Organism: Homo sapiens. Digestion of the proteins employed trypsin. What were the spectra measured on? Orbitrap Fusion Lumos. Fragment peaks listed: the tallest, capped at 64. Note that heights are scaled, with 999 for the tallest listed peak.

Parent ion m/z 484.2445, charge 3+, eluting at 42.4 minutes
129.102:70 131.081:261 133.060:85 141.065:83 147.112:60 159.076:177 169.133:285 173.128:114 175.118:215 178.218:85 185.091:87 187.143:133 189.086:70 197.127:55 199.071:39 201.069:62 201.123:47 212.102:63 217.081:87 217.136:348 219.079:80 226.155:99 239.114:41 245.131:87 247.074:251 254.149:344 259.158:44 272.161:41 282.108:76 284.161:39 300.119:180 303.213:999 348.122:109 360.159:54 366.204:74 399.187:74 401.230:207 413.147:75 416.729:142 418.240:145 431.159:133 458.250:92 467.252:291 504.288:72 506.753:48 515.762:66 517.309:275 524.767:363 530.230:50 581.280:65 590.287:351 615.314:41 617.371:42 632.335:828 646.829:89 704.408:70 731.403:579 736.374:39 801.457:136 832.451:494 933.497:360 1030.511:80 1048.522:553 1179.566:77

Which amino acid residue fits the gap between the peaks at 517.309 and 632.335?
The gap comes to 115.026. The residue that fits is aspartate (D), residue mass 115.027.

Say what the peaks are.
175.118 (y1+ +R); 303.213 (y2+ +K); 418.240 (y3+ +D); 517.309 (y4+ +V); 259.158 (y4++); 632.335 (y5+ +D); 731.403 (y6+ +V); 366.204 (y6++); 832.451 (y7+ +T); 416.729 (y7++); 933.497 (y8+ +T); 467.252 (y8++); 1048.522 (y9+ +D); 524.767 (y9++); 1179.566 (y10+ +M); 590.287 (y10++); 646.829 (y11++ +I); 159.076 (b2+ +GT); 272.161 (b3+ +I); 615.314 (y5-NH3+); 458.250 (y8-H2O++); 1030.511 (y9-H2O+); 515.762 (y9-H2O++); 581.280 (y10-H2O++); 141.065 (b2-H2O+); 254.149 (b3-H2O+); 131.081 (a2+); 173.128 (internal TV-CO); 189.086 (internal DT-CO); 199.071 (internal DT-H2O); 201.123 (internal TV); 217.081 (internal DT); 217.136 (internal IM-CO); 219.079 (internal MD-CO); 245.131 (internal IM); 247.074 (internal MD); 348.122 (internal MDT); 360.159 (internal IMD)

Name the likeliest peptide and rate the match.
#1 GTIMDTTVDVDKR - 0.99

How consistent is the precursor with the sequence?
Against the calculated m/z of 484.2451, the error is -1.2 ppm.

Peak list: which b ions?
b2 and b3.